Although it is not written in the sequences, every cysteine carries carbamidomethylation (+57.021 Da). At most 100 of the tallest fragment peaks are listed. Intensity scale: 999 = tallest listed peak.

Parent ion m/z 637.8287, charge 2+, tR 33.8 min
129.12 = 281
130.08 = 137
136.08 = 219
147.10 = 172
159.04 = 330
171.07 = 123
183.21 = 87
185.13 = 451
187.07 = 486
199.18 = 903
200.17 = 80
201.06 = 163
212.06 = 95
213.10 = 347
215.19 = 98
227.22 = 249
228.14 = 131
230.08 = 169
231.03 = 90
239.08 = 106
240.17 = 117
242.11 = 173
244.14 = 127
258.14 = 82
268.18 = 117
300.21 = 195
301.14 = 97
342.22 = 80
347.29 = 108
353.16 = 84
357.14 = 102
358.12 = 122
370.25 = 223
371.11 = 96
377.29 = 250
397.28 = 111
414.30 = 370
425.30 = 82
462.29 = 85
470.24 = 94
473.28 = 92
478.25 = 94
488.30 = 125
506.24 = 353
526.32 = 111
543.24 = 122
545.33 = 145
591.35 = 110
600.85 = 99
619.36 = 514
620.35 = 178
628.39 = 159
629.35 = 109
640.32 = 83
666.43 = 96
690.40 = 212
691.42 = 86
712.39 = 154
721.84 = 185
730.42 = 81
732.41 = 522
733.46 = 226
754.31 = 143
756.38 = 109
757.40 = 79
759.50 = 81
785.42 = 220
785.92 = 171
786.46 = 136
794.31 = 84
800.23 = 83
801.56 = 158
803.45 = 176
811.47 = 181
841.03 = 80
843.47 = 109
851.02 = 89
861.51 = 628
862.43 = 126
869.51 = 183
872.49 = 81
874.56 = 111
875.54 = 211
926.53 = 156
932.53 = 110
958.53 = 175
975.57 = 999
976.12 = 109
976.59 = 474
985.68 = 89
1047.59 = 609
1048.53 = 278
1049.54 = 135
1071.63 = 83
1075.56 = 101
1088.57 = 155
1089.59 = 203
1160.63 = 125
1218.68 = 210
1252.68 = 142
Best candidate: DALNELLETEK
Match probability: 99%
Modifications: none
Chemical formula: C54H91N13O22
Mass error: +2.1 ppm
Cleavages seen: 8 of 10
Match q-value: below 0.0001
Protein: Diphthine synthase (Nmar_1297, A9A1L4)
Observed mass: 1273.643 Da
Residues whose order the peaks leave open: D1-A2, T9-E10
Annotation: 129.12 y1-H2O | 147.10 y1 | 159.04 a2 | 187.07 b2 | 258.14 y2-H2O | 300.21 b3 | 377.29 y3 | 397.28 b4-NH3 | 414.30 b4 | 488.30 y4-H2O or y8^2 | 506.24 y4 | 543.24 b5 | 619.36 y5 | 620.35 y5+i | 732.41 y6 | 733.46 y6+i | 843.47 y7-H2O | 861.51 y7 | 862.43 y7+i | 958.53 y8-NH3 | 975.57 y8 | 1071.63 y9-NH3 | 1088.57 y9

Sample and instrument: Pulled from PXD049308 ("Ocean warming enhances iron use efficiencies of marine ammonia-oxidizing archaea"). The sample material stems from Nitrosopumilus maritimus SCM1. Sample details: strain: SCM1; material: whole cells; medium: trace metal clean medium with 1 mM ammonia. The protease here was trypsin. Instrument | Orbitrap Fusion. Low-resolution MS/MS; allow 0.5 m/z on fragment masses.